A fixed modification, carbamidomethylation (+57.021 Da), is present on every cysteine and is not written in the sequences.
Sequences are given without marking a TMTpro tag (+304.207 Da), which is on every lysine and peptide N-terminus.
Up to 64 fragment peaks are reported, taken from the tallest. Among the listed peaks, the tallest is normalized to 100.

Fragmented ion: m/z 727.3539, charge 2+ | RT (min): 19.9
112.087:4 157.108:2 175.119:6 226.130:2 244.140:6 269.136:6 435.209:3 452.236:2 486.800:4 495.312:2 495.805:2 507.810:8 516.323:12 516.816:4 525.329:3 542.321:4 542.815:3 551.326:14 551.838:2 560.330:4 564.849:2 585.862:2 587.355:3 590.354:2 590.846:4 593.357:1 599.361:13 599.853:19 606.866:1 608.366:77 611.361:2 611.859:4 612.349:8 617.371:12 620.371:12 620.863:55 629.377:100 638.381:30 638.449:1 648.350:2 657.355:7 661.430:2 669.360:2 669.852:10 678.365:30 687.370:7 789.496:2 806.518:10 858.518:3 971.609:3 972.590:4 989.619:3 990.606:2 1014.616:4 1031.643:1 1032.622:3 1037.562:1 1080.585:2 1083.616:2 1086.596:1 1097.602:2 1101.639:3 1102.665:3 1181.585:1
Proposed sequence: SLRQS(ph)RS(ph)R
Assignment confidence: highly likely, 85%
PTMs: phosphorylation on S5 and phosphorylation on S7
Monoisotopic mass: 1452.6924 Da
Explained intensity: 12%
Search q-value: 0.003
Taxon: Homo sapiens
Neutral mass: 1452.693 Da
Explained peaks: Imm-R-NH3 = 112.09, y(1)-H2O = 157.11, y(1) = 175.12, y(2)-H3PO4 = 244.14, b(6)-H3PO4++ = 507.81, b(3) = 661.43, precursor-H3PO4++ = 678.37, b(4) = 789.50, b(5)-H3PO4 = 858.52, b(6)-H3PO4 = 1014.62

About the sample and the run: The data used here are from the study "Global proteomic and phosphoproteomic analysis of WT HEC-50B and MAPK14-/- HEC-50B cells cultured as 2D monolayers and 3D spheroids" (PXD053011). Material from Homo sapiens was analysed. Sample conditions: strain: HEC-50B; material: cells; time: 12 days culture; extract: phosphopeptides (Fe-NTA enrichment); mixed conditions: wild type and MAPK14 knockout, 2D monolayer and 3D spheroid; fraction: 3. The protease used was trypsin. Measured on Orbitrap Exploris 480 (HCD).